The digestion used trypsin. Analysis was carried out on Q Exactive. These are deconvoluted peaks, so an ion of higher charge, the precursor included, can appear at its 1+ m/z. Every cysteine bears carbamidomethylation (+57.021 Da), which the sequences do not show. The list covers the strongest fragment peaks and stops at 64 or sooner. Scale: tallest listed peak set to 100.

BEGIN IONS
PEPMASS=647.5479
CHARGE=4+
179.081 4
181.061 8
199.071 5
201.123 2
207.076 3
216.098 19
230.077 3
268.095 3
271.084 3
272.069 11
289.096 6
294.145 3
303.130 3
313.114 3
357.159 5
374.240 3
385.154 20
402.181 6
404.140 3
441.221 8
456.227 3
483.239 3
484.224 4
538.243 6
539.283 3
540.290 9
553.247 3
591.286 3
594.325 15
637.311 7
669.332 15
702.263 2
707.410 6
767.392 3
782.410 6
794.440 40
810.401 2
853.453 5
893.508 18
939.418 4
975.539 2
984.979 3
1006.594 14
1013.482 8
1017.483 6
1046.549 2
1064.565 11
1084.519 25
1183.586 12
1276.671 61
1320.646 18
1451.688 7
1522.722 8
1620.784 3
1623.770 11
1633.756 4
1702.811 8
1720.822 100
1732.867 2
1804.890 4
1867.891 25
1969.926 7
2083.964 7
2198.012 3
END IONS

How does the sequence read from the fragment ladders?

A neutral mass of 2586.162 Da follows from the precursor at m/z 647.5479 with charge 4+.

y ions, from the C-terminus, starting at water plus a proton (19.018):
y ion 441.221: +422.203 = unidentified residues
y ion 540.290: +99.069 = V
y ion 669.332: +129.042 = E
y ion 782.410: +113.078 = L/I
y ion 853.453: +71.043 = A
y ion 1013.482: +160.029 = C(+57.02)
y ion 1084.519: +71.037 = A
y ion 1183.586: +99.067 = V
y ion 1320.646: +137.060 = H
y ion 1451.688: +131.042 = M
y ion 1522.722: +71.034 = A
y ion 1623.770: +101.048 = T
y ion 1720.822: +97.052 = P
y ion 1867.891: +147.069 = F
y ion 2083.964: +216.073 = perhaps D + T, or E + S (order unknown)
y ion 2198.012: +114.048 = N
Going from the last y ion to the whole peptide (MH+): 389.16 = unidentified residues

From a start of one proton (1.007), the b ions read from the N-terminal end:
b2 216.098: +215.091 = perhaps N + T, or Q + S (order unknown)
b3 303.130: +87.032 = S

From b 303.130, y 2198.012 and the neutral mass: 87.04 = S

Sequence with mass gaps: <gap 215.091>SSN<gap 216.073>FPTAMHVACALEV<gap 422.203>. Any L could be I.

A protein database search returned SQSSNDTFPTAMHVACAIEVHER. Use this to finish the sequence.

215.091 = SQ (calculated 215.091)
216.073 = DT (calculated 216.075)
422.203 = HER (calculated 422.203)
The peptide's calculated mass is 2586.159 Da.

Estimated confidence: confident
Ion assignments:
* 1720.822 = y15
* 1084.519 = y9
* 1867.891 = y16
* 216.098 = b2
* 1320.646 = y11
* 669.332 = y5
* 1183.586 = y10
* 1623.770 = y14
* 540.290 = y4
* 1013.482 = y8
* 1702.811 = y15-H2O
* 1522.722 = y13
* 441.221 = y3
* 2083.964 = y18
* 637.311 = PTAMHV internal
* 1451.688 = y12
* 782.410 = y6
* 538.243 = PTAMH internal
* 402.181 = VACA internal
* 853.453 = y7
* 199.071 = b2-NH3
* 404.140 = SSND internal
* 984.979 = y17^2
* 303.130 = b3
* 2198.012 = y19
* 230.077 = ND internal
* 702.263 = b7-H2O